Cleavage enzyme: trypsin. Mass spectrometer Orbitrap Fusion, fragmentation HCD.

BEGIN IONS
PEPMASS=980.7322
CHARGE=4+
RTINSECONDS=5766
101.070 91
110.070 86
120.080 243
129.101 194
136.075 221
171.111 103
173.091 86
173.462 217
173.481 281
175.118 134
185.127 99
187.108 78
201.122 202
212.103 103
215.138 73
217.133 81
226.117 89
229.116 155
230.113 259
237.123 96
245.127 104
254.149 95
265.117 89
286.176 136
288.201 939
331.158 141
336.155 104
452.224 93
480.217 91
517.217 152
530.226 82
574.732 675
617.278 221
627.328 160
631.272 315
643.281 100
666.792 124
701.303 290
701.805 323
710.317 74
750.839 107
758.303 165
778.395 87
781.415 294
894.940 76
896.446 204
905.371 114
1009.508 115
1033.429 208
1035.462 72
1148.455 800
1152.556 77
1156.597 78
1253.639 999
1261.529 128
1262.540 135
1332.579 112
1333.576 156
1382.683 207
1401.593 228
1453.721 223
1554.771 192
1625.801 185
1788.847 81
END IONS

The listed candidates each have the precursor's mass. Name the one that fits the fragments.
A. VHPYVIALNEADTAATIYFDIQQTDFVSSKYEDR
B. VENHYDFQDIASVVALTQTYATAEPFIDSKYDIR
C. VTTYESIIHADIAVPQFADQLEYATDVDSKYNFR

Option B: VENHYDFQDIASVVALTQTYATAEPFIDSKYDIR. Matches (b and y ions) = 1 for A, 27 for B and 3 for C.

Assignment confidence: very strong
Interpreted peaks:
ion	m/z
y1	175.118
y2	288.201
y6	781.415
y7	896.446
y9	1156.597
y10	1253.639
y10++	627.328
y11	1382.683
y12	1453.721
y13	1554.771
y14	1625.801
y15	1788.847
y15++	894.940
b2	229.116
b4	480.217
b5	643.281
b6	758.303
b7	905.371
b8	1033.429
b8++	517.217
b9	1148.455
b9++	574.732
b10	1261.529
b10++	631.272
b11	1332.579
b11++	666.792
b12++	710.317
b12-H2O	1401.593
b12-H2O++	701.303
b13-H2O++	750.839
a2	201.122
a4	452.224
VA internal	171.111
AT internal	173.091
IA internal	185.127
SV internal	187.108
TQ-H2O internal	212.103
LT internal	215.138
PF-CO internal	217.133
TQ internal	230.113
TY-CO internal	237.123
PF internal	245.127
TY internal	265.117
SVV internal	286.176
TQT internal	331.158
TYA internal	336.155
imm Q	101.070
imm H	110.070
imm F	120.080
imm Y	136.075
b12-H2O++ isotope	701.805
b10 isotope	1262.540
b11 isotope	1333.576